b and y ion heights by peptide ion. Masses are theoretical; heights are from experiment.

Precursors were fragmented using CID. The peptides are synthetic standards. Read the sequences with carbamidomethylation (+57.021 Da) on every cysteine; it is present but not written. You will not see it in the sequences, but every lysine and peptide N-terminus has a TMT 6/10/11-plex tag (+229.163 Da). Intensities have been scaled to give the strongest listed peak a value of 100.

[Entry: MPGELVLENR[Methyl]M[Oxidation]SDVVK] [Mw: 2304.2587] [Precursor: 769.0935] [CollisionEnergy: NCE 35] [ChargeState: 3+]
287.710, Intensität 2 = y(3)++
345.223, Intensität 2 = y(4)++
361.211, Intensität 27 = b(1)
376.276, Intensität 22 = y(1)
458.263, Intensität 2 = b(2)
475.344, Intensität 7 = y(2)
515.285, Intensität 1 = b(3)
547.315, Intensität 1 = y(7)++
574.413, Intensität 70 = y(3)
604.337, Intensität 34 = y(8)++
644.328, Intensität 12 = b(4)
668.858, Intensität 5 = y(9)++
689.440, Intensität 12 = y(4)
691.887, Intensität 10 = b(10)++
725.400, Intensität 8 = y(10)++
757.412, Intensität 28 = b(5)
774.935, Intensität 3 = y(11)++
776.472, Intensität 7 = y(5)
808.921, Intensität 2 = b(12)++
831.477, Intensität 8 = y(12)++
856.480, Intensität 14 = b(6)
866.434, Intensität 72 = b(13)++
895.998, Intensität 2 = y(13)++
915.968, Intensität 4 = b(14)++
923.507, Intensität 5 = y(6)
924.509, Intensität 4 = y(14)++
965.502, Intensität 17 = b(15)++
969.564, Intensität 7 = b(7)
973.035, Intensität 100 = y(15)++
1093.624, Intensität 1 = y(7)
1098.607, Intensität 23 = b(8)
1212.650, Intensität 4 = b(9)
1382.766, Intensität 5 = b(10)

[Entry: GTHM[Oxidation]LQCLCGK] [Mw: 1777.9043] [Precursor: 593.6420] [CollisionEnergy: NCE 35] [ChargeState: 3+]
263.153, Intensität 7 = b(3)++
297.168, Intensität 5 = y(3)++
336.670, Intensität 36 = b(4)++
376.276, Intensität 18 = y(1)
393.212, Intensität 27 = b(5)++
433.297, Intensität 66 = y(2)
457.242, Intensität 77 = b(6)++
497.754, Intensität 7 = y(6)++
525.298, Intensität 20 = b(3)
537.257, Intensität 100 = b(7)++
554.296, Intensität 9 = y(7)++
627.814, Intensität 16 = y(8)++
672.334, Intensität 7 = b(4)
673.814, Intensität 41 = b(9)++
696.343, Intensität 7 = y(9)++
702.325, Intensität 7 = b(10)++
706.412, Intensität 39 = y(4)
785.418, Intensität 16 = b(5)
866.443, Intensität 43 = y(5)
913.476, Intensität 9 = b(6)
994.501, Intensität 7 = y(6)
1107.585, Intensität 2 = y(7)

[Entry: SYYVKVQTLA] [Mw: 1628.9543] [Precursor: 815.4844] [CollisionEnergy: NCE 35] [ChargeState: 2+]
317.202, Intensität 5 = b(1)
480.266, Intensität 7 = b(2)
531.314, Intensität 8 = y(5)
550.331, Intensität 27 = b(5)++
599.865, Intensität 33 = b(6)++
643.329, Intensität 13 = b(3)
663.895, Intensität 82 = b(7)++
714.419, Intensität 100 = b(8)++
742.397, Intensität 14 = b(4)
770.961, Intensität 57 = b(9)++
888.572, Intensität 13 = y(6)
987.640, Intensität 8 = y(7)
1099.655, Intensität 12 = b(5)
1150.703, Intensität 7 = y(8)
1198.724, Intensität 7 = b(6)
1313.767, Intensität 7 = y(9)
1326.782, Intensität 2 = b(7)

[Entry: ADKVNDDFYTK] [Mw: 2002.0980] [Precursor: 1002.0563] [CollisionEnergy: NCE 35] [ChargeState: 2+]
376.276, Intensität 8 = y(1)
416.234, Intensität 13 = b(2)
477.323, Intensität 13 = y(2)
551.319, Intensität 3 = b(6)++
608.832, Intensität 6 = b(7)++
640.387, Intensität 9 = y(3)
682.367, Intensität 2 = b(8)++
763.898, Intensität 2 = b(9)++
773.492, Intensität 11 = b(3)
787.455, Intensität 85 = y(4)
794.443, Intensität 100 = y(9)++
814.422, Intensität 3 = b(10)++
851.956, Intensität 13 = y(10)++
872.561, Intensität 11 = b(4)
902.482, Intensität 62 = y(5)
986.604, Intensität 5 = b(5)
1017.509, Intensität 6 = y(6)
1101.630, Intensität 62 = b(6)
1131.552, Intensität 13 = y(7)
1216.657, Intensität 75 = b(7)
1230.620, Intensität 9 = y(8)
1363.726, Intensität 7 = b(8)
1526.789, Intensität 11 = b(9)
1587.878, Intensität 20 = y(9)
1627.837, Intensität 7 = b(10)
1702.905, Intensität 4 = y(10)

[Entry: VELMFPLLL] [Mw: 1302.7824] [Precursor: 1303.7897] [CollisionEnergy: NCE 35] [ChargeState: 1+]
455.323, Intensität 2 = y(4)
458.281, Intensität 13 = b(2)
571.365, Intensität 19 = b(3)
602.391, Intensität 2 = y(5)
702.406, Intensität 51 = b(4)
849.474, Intensität 100 = b(5)
946.527, Intensität 10 = b(6)
1059.611, Intensität 51 = b(7)
1172.695, Intensität 86 = b(8)

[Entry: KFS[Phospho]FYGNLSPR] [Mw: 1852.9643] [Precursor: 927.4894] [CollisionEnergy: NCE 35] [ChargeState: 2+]
272.172, Intensität 7 = y(2)
359.204, Intensität 10 = y(3)
403.711, Intensität 10 = y(7)++
472.288, Intensität 8 = y(4)
560.745, Intensität 100 = y(9)++
586.331, Intensität 15 = y(5)
587.428, Intensität 35 = b(1)
606.317, Intensität 2 = b(5)++
634.279, Intensität 1 = y(10)++
643.352, Intensität 28 = y(6)
734.497, Intensität 38 = b(2)
748.391, Intensität 3 = b(8)++
791.907, Intensität 16 = b(9)++
806.416, Intensität 17 = y(7)
840.434, Intensität 10 = b(10)++
901.495, Intensität 2 = b(3)
953.484, Intensität 62 = y(8)
1120.482, Intensität 7 = y(9)
1211.627, Intensität 11 = b(5)
1267.551, Intensität 6 = y(10)
1268.648, Intensität 9 = b(6)
1382.691, Intensität 4 = b(7)
1495.775, Intensität 10 = b(8)
1582.807, Intensität 6 = b(9)
1679.860, Intensität 3 = b(10)

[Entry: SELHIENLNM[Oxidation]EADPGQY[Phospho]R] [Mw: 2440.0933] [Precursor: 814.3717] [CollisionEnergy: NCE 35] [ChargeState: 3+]
348.698, Intensität 3 = b(4)++
405.240, Intensität 1 = b(5)++
418.149, Intensität 3 = y(2)
446.245, Intensität 4 = b(2)
469.761, Intensität 4 = b(6)++
526.782, Intensität 12 = b(7)++
546.207, Intensität 2 = y(3)
559.329, Intensität 5 = b(3)
583.324, Intensität 13 = b(8)++
603.229, Intensität 6 = y(4)
638.737, Intensität 1 = y(10)++
640.346, Intensität 12 = b(9)++
695.279, Intensität 2 = y(11)++
696.388, Intensität 13 = b(4)
700.281, Intensität 91 = y(5)
713.864, Intensität 14 = b(10)++
752.300, Intensität 6 = y(12)++
778.385, Intensität 40 = b(11)++
871.417, Intensität 100 = b(13)++
873.364, Intensität 5 = y(14)++
886.345, Intensität 6 = y(7)
938.514, Intensität 6 = b(6)
941.893, Intensität 1 = y(15)++
948.454, Intensität 2 = b(15)++
998.435, Intensität 4 = y(16)++
1012.483, Intensität 3 = b(16)++
1015.388, Intensität 4 = y(8)
1052.557, Intensität 3 = b(7)
1133.998, Intensität 6 = b(17)++
1162.423, Intensität 2 = y(9)
1165.641, Intensität 5 = b(8)
1276.466, Intensität 4 = y(10)
1279.684, Intensität 2 = b(9)
1389.550, Intensität 1 = y(11)
1503.593, Intensität 2 = y(12)

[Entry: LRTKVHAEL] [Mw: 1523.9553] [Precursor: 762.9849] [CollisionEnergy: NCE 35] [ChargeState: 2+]
343.254, Intensität 1 = b(1)
469.241, Intensität 3 = y(4)
479.334, Intensität 3 = b(4)++
499.355, Intensität 2 = b(2)
528.868, Intensität 4 = b(5)++
568.309, Intensität 1 = y(5)
597.398, Intensität 49 = b(6)++
632.916, Intensität 27 = b(7)++
697.438, Intensität 100 = b(8)++
925.567, Intensität 2 = y(6)
957.661, Intensität 2 = b(4)
1026.615, Intensität 4 = y(7)
1056.729, Intensität 6 = b(5)
1182.716, Intensität 1 = y(8)

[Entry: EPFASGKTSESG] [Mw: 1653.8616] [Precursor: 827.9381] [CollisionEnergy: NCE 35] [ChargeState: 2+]
359.213, Intensität 48 = b(1)
456.266, Intensität 4 = b(2)
480.194, Intensität 2 = y(5)
526.775, Intensität 1 = y(9)++
588.345, Intensität 18 = b(7)++
600.309, Intensität 3 = y(10)++
603.334, Intensität 11 = b(3)
638.869, Intensität 12 = b(8)++
648.835, Intensität 21 = y(11)++
674.371, Intensität 13 = b(4)
682.385, Intensität 18 = b(9)++
746.906, Intensität 79 = b(10)++
761.403, Intensität 12 = b(5)
790.422, Intensität 46 = b(11)++
818.425, Intensität 24 = b(6)
837.452, Intensität 4 = y(6)
894.473, Intensität 14 = y(7)
981.505, Intensität 25 = y(8)
1052.542, Intensität 21 = y(9)
1175.682, Intensität 3 = b(7)
1199.611, Intensität 6 = y(10)
1296.663, Intensität 100 = y(11)

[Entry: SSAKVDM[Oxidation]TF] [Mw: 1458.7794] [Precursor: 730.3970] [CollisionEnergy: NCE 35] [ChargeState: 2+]
317.202, Intensität 1 = b(1)
416.768, Intensität 4 = b(4)++
466.302, Intensität 4 = b(5)++
475.271, Intensität 2 = b(3)
523.816, Intensität 100 = b(6)++
597.334, Intensität 6 = b(7)++
647.857, Intensität 12 = b(8)++
832.529, Intensität 1 = b(4)
931.598, Intensität 1 = b(5)
1046.625, Intensität 2 = b(6)
1143.592, Intensität 1 = y(8)

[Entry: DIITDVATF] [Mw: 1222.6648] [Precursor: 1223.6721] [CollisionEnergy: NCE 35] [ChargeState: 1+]
345.197, Intensität 3 = b(1)
458.281, Intensität 10 = b(2)
571.365, Intensität 16 = b(3)
672.413, Intensität 9 = b(4)
787.440, Intensität 100 = b(5)
886.508, Intensität 66 = b(6)
957.545, Intensität 70 = b(7)
1058.593, Intensität 35 = b(8)